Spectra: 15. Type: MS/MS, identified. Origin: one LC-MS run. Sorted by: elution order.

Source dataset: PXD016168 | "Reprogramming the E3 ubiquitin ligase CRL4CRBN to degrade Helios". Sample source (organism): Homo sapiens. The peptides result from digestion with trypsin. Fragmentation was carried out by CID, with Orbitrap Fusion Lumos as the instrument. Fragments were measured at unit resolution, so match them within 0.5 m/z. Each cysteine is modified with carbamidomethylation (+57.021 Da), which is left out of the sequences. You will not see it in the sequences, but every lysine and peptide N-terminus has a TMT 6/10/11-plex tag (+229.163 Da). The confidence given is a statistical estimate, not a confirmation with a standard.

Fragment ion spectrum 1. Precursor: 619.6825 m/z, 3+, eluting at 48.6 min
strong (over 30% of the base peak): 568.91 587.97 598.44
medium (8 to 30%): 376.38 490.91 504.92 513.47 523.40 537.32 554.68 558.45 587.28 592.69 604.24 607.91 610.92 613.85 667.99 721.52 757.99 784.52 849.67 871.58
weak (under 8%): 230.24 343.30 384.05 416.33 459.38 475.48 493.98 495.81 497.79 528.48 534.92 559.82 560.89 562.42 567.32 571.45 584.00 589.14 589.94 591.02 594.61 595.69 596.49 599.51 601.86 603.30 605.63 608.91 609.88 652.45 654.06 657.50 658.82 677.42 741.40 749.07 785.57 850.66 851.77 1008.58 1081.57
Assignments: {"568.91": "b8 2+", "721.52": "y4", "667.99": "b10 2+", "523.40": "y2", "504.92": "b7 2+", "537.32": "y7 2+ or b3-NH3", "784.52": "b5", "376.38": "y1", "849.67": "y5", "613.85": "precursor-H2O 3+", "871.58": "b6", "757.99": "y11 2+", "1008.58": "b7", "493.98": "y6 2+", "601.86": "y8 2+", "785.57": "b5 isotope", "850.66": "y5 isotope", "343.30": "b1", "741.40": "b11 2+", "652.45": "y9 2+"}
Match: LPNTESHQVVM(ox)K
Certainty: 0.99
Other contenders: none close
Precursor mass error: +1.3 ppm
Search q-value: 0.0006
Protein match: Zinc finger CCCH domain-containing protein 6 (ZC3H6, P61129)
Observed mass: 1856.026 Da
Residues whose order the peaks leave open: P2-N3

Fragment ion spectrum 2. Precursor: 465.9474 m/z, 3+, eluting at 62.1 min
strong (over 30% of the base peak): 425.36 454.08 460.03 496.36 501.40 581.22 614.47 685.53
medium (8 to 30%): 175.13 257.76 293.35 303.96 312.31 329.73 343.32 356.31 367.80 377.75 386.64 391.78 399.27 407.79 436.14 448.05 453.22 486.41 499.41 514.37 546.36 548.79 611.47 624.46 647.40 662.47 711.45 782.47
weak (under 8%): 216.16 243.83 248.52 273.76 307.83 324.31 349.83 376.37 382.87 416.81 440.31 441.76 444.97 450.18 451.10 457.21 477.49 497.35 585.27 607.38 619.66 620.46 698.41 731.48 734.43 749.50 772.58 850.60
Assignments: {"614.47": "b4", "460.03": "precursor-H2O 3+", "496.36": "y4", "685.53": "b5", "501.40": "b3", "425.36": "y3", "312.31": "y2", "356.31": "y6 2+", "611.47": "b10 2+", "711.45": "y6", "486.41": "b8 2+", "624.46": "y5", "391.78": "y7 2+", "343.32": "b5 2+", "782.47": "y7", "548.79": "y10 2+", "175.13": "y1", "772.58": "b6", "607.38": "y5-NH3", "497.35": "y4 isotope"}
Match: ASLLASQALHR
Certainty: 0.99
Other contenders: none close
Precursor mass error: +0.5 ppm
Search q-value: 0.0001
Protein match: RNA polymerase II-associated protein 1 (RPAP1, Q9BWH6)
Observed mass: 1394.820 Da
Residues whose order the peaks leave open: S2-L3

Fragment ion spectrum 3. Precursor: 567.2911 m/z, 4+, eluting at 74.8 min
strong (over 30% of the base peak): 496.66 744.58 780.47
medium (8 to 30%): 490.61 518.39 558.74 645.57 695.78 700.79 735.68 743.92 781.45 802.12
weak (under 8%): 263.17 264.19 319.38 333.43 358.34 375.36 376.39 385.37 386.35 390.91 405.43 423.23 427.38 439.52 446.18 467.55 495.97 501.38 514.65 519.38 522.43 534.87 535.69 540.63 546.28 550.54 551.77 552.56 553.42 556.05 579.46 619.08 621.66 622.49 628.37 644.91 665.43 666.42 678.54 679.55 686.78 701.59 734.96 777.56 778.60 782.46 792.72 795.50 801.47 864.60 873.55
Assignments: {"496.66": "y13 3+", "780.47": "b4", "518.39": "b2", "781.45": "b4 isotope", "743.92": "y13 2+", "695.78": "y12 2+", "385.37": "y3", "519.38": "b2 isotope", "358.34": "b1", "644.91": "y11 2+", "665.43": "b3", "801.47": "y14 2+", "579.46": "y5", "678.54": "y6", "777.56": "y7", "386.35": "y3 isotope", "666.42": "b3 isotope"}
Match: QCFDPTCTHIVVGHPLR
Certainty: 0.99
Other contenders: none close
Precursor mass error: +0.1 ppm
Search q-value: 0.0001
Protein match: DNA topoisomerase 2-binding protein 1 (TOPBP1, Q92547)
Observed mass: 2265.135 Da
Residues whose order the peaks leave open: C7-I10, G13-H14, P15-R17

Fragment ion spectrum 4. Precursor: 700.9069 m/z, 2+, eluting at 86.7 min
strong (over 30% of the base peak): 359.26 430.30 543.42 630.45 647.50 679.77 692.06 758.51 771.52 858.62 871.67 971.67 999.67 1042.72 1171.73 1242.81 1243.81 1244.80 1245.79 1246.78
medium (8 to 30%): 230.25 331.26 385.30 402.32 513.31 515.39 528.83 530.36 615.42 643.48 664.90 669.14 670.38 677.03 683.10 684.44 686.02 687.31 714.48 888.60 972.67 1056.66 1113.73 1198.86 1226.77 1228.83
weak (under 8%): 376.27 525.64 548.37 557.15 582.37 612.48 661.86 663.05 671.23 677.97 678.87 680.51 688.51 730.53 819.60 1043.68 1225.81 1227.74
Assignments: {"1042.72": "y11", "858.62": "y9", "692.06": "precursor-H2O 2+", "543.42": "b3", "971.67": "y10", "430.30": "b2", "758.51": "b6", "359.26": "b1", "771.52": "y8", "871.67": "b7", "999.67": "b8", "630.45": "b4", "1113.73": "b10", "331.26": "a1", "1226.77": "b11", "402.32": "y4 or a2", "385.30": "y4-NH3", "643.48": "y6", "515.39": "a3", "1056.66": "b9", "530.36": "y5", "513.31": "y5-NH3", "972.67": "y10 isotope", "714.48": "y7", "730.53": "a6", "1043.68": "y11 isotope", "612.48": "b4-H2O", "1227.74": "b11 isotope"}
Match: EALSGALQGGLR
Certainty: 0.99
Other contenders: none close
Precursor mass error: +0.4 ppm
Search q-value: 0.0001
Protein match: Histone-lysine N-methyltransferase 2B (KMT2B, Q9UMN6)
Observed mass: 1399.799 Da
Residues whose order the peaks leave open: none

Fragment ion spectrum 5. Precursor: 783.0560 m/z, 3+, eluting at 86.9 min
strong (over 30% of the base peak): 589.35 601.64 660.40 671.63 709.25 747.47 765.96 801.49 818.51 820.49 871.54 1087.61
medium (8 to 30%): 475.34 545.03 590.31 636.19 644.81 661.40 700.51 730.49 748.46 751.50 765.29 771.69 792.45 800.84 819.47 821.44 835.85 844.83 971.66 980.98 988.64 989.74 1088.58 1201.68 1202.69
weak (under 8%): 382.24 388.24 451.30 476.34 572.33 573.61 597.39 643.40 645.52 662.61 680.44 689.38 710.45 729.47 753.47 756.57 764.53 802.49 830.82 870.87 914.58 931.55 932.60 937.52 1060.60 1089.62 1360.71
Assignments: {"709.25": "b13 2+", "820.49": "b5", "747.47": "y7", "660.40": "y6", "818.51": "y8", "589.35": "y5", "671.63": "b12-H2O 2+", "748.46": "y7 isotope", "844.83": "b16 2+", "765.29": "b14 2+", "821.44": "b5 isotope", "819.47": "y8 isotope", "800.84": "b15 2+", "988.64": "y10", "661.40": "y6 isotope", "590.31": "y5 isotope", "545.03": "b9 2+", "1201.68": "b10", "475.34": "y4", "644.81": "b11 2+", "730.49": "y7-NH3", "971.66": "b19-H2O 2+ or y10-NH3", "388.24": "y3", "729.47": "y7-H2O", "572.33": "y5-NH3", "643.40": "y6-NH3", "764.53": "y17 2+", "476.34": "y4 isotope", "931.55": "y9", "680.44": "b12 2+", "689.38": "b4", "1060.60": "a9", "914.58": "y9-NH3"}
Match: SEENMPGGGLSAGLASANSNVR
Certainty: 0.99
Other contenders: none close
Precursor mass error: +1.1 ppm
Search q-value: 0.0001
Protein match: Ral GTPase-activating protein subunit alpha-1 (RALGAPA1, Q6GYQ0)
Observed mass: 2346.146 Da
Residues whose order the peaks leave open: S1-N4, P6-G9, N20-R22

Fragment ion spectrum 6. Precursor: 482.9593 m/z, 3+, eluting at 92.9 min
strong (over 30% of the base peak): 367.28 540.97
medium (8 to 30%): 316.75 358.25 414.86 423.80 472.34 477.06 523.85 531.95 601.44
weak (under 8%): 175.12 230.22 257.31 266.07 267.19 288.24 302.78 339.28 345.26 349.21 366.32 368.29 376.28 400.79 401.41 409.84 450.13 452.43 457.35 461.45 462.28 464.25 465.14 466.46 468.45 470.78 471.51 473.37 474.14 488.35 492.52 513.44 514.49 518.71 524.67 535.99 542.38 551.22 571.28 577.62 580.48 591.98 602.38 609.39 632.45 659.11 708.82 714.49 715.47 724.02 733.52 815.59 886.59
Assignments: {"540.97": "y10 2+", "367.28": "b1 or b5 2+", "477.06": "precursor-H2O 3+", "601.44": "y5", "472.34": "y4", "531.95": "y10-H2O 2+", "414.86": "b6-H2O 2+", "423.80": "b6 2+", "316.75": "b4 2+", "523.85": "b8 2+", "714.49": "y6", "815.59": "y7", "473.37": "y4 isotope", "401.41": "y3", "339.28": "a1", "492.52": "y9 2+", "602.38": "y5 isotope", "632.45": "b4", "580.48": "b9 2+", "288.24": "y2", "464.25": "b2", "886.59": "y8", "733.52": "b5"}
Match: HPPATLEAIIR
Certainty: 0.99
Other contenders: none close
Precursor mass error: +0.2 ppm
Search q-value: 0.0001
Observed mass: 1445.856 Da
Residues whose order the peaks leave open: I10-R11

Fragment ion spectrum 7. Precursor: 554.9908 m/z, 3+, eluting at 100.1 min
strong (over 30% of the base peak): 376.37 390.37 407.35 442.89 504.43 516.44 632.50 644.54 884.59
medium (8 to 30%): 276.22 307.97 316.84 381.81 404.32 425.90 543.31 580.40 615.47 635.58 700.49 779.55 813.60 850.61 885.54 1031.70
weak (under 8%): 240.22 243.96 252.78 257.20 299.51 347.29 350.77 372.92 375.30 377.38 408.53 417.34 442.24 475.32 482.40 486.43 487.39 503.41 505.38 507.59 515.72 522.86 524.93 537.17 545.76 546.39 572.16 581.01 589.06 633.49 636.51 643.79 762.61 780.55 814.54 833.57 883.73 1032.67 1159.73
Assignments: {"884.59": "b6", "442.89": "b6 2+", "504.43": "y2", "376.37": "y1", "516.44": "b7 2+", "390.37": "y4 2+", "644.54": "b9 2+", "407.35": "b5 2+", "632.50": "y3", "813.60": "b5", "779.55": "y4", "700.49": "b4", "1031.70": "b7", "316.84": "y3 2+", "425.90": "y5 2+", "885.54": "b6 isotope", "580.40": "b8 2+", "615.47": "y3-NH3", "850.61": "y5", "635.58": "b9-H2O 2+", "762.61": "y4-NH3", "487.39": "y2-NH3", "505.38": "y2 isotope", "482.40": "y6 2+", "377.38": "y1 isotope", "1159.73": "b8", "633.49": "y3 isotope", "546.39": "y7 2+", "486.43": "y2-H2O", "252.78": "y2 2+", "1032.67": "b7 isotope", "780.55": "y4 isotope", "814.54": "b5 isotope", "833.57": "y5-NH3"}
Match: LDNQLAFQQK
Certainty: 0.99
Other contenders: none close
Precursor mass error: -0.0 ppm
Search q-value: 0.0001
Protein match: Progesterone-induced-blocking factor 1 (PIBF1, Q8WXW3)
Observed mass: 1661.951 Da
Residues whose order the peaks leave open: L1-N3

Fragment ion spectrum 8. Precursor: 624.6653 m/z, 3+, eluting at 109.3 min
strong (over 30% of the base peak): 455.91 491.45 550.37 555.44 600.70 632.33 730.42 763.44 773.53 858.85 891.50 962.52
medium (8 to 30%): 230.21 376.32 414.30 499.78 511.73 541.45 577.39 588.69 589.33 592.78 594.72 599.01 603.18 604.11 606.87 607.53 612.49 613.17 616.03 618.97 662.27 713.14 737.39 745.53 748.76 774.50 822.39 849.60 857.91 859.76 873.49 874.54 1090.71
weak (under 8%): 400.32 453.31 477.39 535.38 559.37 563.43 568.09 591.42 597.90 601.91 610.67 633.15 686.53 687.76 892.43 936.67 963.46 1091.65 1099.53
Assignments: {"555.44": "b8 2+", "773.53": "b5", "455.91": "b6 2+", "632.33": "y5", "550.37": "y9 2+", "491.45": "b7 2+", "962.52": "y8", "891.50": "y7", "763.44": "y6", "577.39": "b3", "774.50": "b5 isotope", "541.45": "y9-H2O 2+", "618.97": "precursor-H2O 3+", "713.14": "b11 2+", "849.60": "b13 2+", "873.49": "y7-H2O", "414.30": "b2", "892.43": "y7 isotope", "963.46": "y8 isotope", "1099.53": "y9", "633.15": "y5 isotope", "535.38": "y4", "559.37": "b3-H2O", "400.32": "y10 3+"}
Match: LAYPVHAQMPSLCR
Certainty: 0.99
Other contenders: none close
Precursor mass error: -0.4 ppm
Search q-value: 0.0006
Protein match: Phosphatidylinositol 3-kinase regulatory subunit gamma (PIK3R3, Q92569)
Observed mass: 1870.974 Da
Residues whose order the peaks leave open: L1-A2, L12-C13

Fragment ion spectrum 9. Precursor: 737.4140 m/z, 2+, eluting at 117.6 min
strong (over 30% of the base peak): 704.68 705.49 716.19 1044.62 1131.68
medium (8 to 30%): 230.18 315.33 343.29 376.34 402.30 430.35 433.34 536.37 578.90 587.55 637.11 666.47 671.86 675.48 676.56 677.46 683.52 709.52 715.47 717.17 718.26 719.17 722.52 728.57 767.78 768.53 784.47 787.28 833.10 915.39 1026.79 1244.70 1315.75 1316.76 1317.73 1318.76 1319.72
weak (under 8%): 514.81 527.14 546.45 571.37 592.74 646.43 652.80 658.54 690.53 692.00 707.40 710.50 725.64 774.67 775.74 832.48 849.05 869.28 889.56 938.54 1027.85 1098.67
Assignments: {"1044.62": "y6", "1131.68": "y7", "430.35": "b2", "728.57": "precursor-H2O 2+", "343.29": "b1", "683.52": "y3", "376.34": "y1", "536.37": "y2", "315.33": "a1", "784.47": "y4", "666.47": "y3-NH3", "402.30": "a2", "690.53": "b4", "1098.67": "b7", "938.54": "b6"}
Match: ISPYTFCK
Certainty: 0.99
Other contenders: none close
Precursor mass error: +2.1 ppm
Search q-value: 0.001
Protein match: Guanylate cyclase soluble subunit beta-1 (GUCY1B1, Q02153)
Observed mass: 1472.813 Da
Residues whose order the peaks leave open: P3-Y4

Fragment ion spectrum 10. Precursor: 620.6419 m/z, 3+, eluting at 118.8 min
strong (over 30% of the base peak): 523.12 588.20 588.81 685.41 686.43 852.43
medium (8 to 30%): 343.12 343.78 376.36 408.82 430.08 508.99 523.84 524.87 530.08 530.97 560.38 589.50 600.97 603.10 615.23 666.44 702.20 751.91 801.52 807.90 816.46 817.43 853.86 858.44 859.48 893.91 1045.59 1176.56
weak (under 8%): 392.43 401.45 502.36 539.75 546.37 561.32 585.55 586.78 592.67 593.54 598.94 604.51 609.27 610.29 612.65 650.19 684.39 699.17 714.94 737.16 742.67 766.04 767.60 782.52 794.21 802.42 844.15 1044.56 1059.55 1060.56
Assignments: {"685.41": "y6", "523.12": "b7 2+", "686.43": "y6 isotope", "588.20": "y5 or b8 2+", "816.46": "y7", "615.23": "b3", "858.44": "b6", "530.08": "y9 2+", "801.52": "b5", "408.82": "y7 2+", "702.20": "b4", "802.42": "b5 isotope", "1044.56": "b7", "684.39": "b4-H2O", "1059.55": "y9"}
Match: CPQSVGWMPGLNER
Certainty: 0.99
Other contenders: none close
Precursor mass error: +0.9 ppm
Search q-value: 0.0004
Protein match: Phosphatidylinositol 3-kinase regulatory subunit beta (PIK3R2, O00459)
Observed mass: 1858.904 Da
Residues whose order the peaks leave open: C1-Q3, P9-R14

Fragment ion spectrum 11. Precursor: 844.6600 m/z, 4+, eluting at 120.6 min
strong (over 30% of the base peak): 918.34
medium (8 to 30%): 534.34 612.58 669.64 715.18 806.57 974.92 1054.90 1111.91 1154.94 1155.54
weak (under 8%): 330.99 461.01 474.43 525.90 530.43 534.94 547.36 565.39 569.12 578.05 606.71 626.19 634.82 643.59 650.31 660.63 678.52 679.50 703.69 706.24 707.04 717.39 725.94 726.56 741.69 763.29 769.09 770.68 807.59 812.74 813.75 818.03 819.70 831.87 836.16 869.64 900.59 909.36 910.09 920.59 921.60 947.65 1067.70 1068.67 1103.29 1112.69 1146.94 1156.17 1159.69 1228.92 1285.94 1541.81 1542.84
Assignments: {"918.34": "y16 2+", "715.18": "b10 2+", "974.92": "y17 2+", "1054.90": "y18 2+", "1111.91": "y19 2+", "612.58": "y16 3+", "1154.94": "y20 2+", "534.34": "b7 2+", "806.57": "b5", "678.52": "b4", "1067.70": "b7", "1228.92": "y21 2+", "1285.94": "y22 2+", "807.59": "b5 isotope", "1068.67": "b7 isotope", "565.39": "b3", "474.43": "y8 2+", "947.65": "y8", "1541.81": "b11", "679.50": "b4 isotope", "1542.84": "b11 isotope"}
Match: FTSLQNFSNCLPNSCTTQVPNHSLSHR
Certainty: 0.99
Other contenders: none close
Precursor mass error: +0.6 ppm
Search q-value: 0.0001
Protein match: Cell division cycle protein 27 homolog (CDC27, P30260)
Observed mass: 3374.611 Da
Residues whose order the peaks leave open: F1-S3, P12-V19, P20-R27

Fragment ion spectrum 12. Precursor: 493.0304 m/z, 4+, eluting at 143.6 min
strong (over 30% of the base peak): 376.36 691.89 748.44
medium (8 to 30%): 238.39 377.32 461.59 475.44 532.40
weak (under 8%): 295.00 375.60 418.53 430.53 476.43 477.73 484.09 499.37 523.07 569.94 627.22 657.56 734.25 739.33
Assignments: {"376.36": "y1", "475.44": "y2", "532.40": "b11 3+", "461.59": "b9 3+", "377.32": "y1 isotope", "238.39": "y2 2+", "476.43": "y2 isotope", "418.53": "b8 3+", "627.22": "b8 2+"}
Match: IHELHFMDELVK
Certainty: 0.90
Other contenders: none close
Precursor mass error: +0.8 ppm
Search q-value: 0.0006
Protein match: WD repeat-containing protein 62 (WDR62, O43379)
Observed mass: 1968.092 Da
Residues whose order the peaks leave open: I1-D8

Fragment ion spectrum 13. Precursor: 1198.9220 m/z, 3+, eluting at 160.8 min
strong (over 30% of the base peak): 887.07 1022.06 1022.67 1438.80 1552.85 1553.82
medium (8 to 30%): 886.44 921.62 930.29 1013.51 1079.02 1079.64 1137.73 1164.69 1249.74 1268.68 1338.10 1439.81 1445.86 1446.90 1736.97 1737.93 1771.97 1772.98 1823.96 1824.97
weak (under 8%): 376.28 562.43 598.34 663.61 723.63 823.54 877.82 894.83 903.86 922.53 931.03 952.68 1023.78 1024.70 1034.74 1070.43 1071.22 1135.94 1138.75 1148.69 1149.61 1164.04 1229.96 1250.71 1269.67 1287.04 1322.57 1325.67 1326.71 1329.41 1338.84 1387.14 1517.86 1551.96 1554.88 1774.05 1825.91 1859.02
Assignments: {"1552.85": "b12 or b27 2+", "1022.06": "y17 2+", "1438.80": "b11", "930.29": "y15 2+", "886.44": "y14 2+", "1824.97": "b15 isotope", "1439.81": "b11 isotope", "921.62": "y6", "1823.96": "b15", "1338.10": "b23 2+", "1079.02": "y18 2+", "1445.86": "y11", "1249.74": "y9", "1771.97": "y14", "1268.68": "b9", "1137.73": "b8", "1737.93": "b14 isotope", "1446.90": "y11 isotope", "1772.98": "y14 isotope", "1736.97": "b14", "1148.69": "y8", "1229.96": "y21 2+", "723.63": "y11 2+", "922.53": "y6 isotope", "1269.67": "b9 isotope", "1517.86": "y26 2+", "1164.04": "y20 2+", "1149.61": "y8 isotope", "1034.74": "y7", "376.28": "y1", "823.54": "b5", "1325.67": "b10", "1138.75": "b8 isotope", "562.43": "y3", "1859.02": "y15", "1326.71": "b10 isotope", "1135.94": "y19 2+"}
Match: TETYVEANMGLNPSSPNDPVTNICQAADK
Certainty: 0.99
Other contenders: none close
Precursor mass error: +1.6 ppm
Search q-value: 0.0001
Protein match: Retinoic acid receptor RXR-alpha (RXRA, P19793)
Observed mass: 3593.744 Da
Residues whose order the peaks leave open: T1-T3, Y4-V5, E6-N8, P13-S14, P16-D18, P19-V20, C24-A26, A27-D28

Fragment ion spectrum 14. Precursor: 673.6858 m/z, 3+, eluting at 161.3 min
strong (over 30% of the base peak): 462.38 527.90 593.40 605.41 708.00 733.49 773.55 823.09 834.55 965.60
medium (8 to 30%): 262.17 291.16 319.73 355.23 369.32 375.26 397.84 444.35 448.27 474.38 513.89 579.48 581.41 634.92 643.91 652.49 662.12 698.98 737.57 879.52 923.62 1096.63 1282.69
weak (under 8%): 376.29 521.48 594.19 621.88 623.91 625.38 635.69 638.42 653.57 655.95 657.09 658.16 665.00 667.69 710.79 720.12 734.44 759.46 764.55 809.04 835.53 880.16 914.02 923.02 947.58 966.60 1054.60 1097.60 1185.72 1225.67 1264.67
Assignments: {"462.38": "b7 2+", "527.90": "b8 2+", "834.55": "y7", "965.60": "y8", "823.09": "b13 2+", "593.40": "b9 2+", "773.55": "b12 2+", "708.00": "b11 2+", "733.49": "y6", "605.41": "y5", "634.92": "b10-H2O 2+", "319.73": "b4 2+", "474.38": "y4", "581.41": "b3", "375.26": "y3", "1096.63": "y9", "643.91": "b10 2+", "879.52": "b14 2+", "1282.69": "y11", "369.32": "b5 2+", "698.98": "b11-H2O 2+", "397.84": "b6 2+", "444.35": "b2", "923.62": "b7", "737.57": "b5", "262.17": "y2", "291.16": "b3 2+", "835.53": "y7 isotope", "376.29": "y3 isotope", "638.42": "b4", "923.02": "b15 2+", "720.12": "y13 2+", "947.58": "y8-H2O", "1225.67": "y10", "1054.60": "b8", "914.02": "b15-H2O 2+", "1097.60": "y9 isotope", "966.60": "y8 isotope", "1185.72": "b9", "734.44": "y6 isotope", "1264.67": "y11-H2O", "764.55": "b12-H2O 2+"}
Match: TIHGVGEMMTQMVLSR
Certainty: 0.99
Other contenders: none close
Precursor mass error: +2.1 ppm
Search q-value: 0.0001
Protein match: Inositol 1,4,5-trisphosphate-gated calcium channel ITPR2 (ITPR2, Q14571)
Observed mass: 2018.036 Da
Residues whose order the peaks leave open: T1-I2

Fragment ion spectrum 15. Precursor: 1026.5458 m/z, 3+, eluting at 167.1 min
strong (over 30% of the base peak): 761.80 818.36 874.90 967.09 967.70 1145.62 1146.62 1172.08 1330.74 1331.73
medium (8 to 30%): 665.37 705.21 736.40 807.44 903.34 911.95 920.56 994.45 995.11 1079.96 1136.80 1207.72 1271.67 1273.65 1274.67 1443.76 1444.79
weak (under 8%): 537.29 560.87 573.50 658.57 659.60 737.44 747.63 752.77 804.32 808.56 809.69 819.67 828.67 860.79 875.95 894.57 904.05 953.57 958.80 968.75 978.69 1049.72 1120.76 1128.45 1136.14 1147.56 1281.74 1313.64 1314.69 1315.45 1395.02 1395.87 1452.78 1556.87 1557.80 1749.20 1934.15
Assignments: {"818.36": "b13 2+", "874.90": "b14 2+", "1145.62": "y10", "761.80": "b12 2+", "967.09": "b16 2+", "1330.74": "y12", "1146.62": "y10 isotope", "1331.73": "y12 isotope", "1172.08": "b20 2+", "903.34": "b15 2+", "1271.67": "b22 2+", "705.21": "b11 2+", "736.40": "y6", "1273.65": "y11", "1443.76": "y13", "807.44": "y7", "665.37": "y5", "1444.79": "y13 isotope", "1274.67": "y11 isotope", "1079.96": "b18 2+", "920.56": "y8", "537.29": "y4", "573.50": "y10 2+", "1395.02": "b24 2+", "737.44": "y6 isotope", "1313.64": "y12-NH3", "1049.72": "b8", "1556.87": "y14", "808.56": "y7 isotope", "1314.69": "y12-NH3 isotope", "1557.80": "y14 isotope", "1120.76": "b9", "978.69": "b7", "1136.14": "b19 2+", "560.87": "b9 2+"}
Match: TVLHANLAACQLLLGQPQLAAQSCDR
Certainty: 0.99
Other contenders: none close
Precursor mass error: +1.4 ppm
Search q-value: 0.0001
Protein match: FK506-binding protein-like (FKBPL, Q9UIM3)
Observed mass: 3076.616 Da
Residues whose order the peaks leave open: T1-L7, C10-Q11, P17-Q18, S23-C24, D25-R26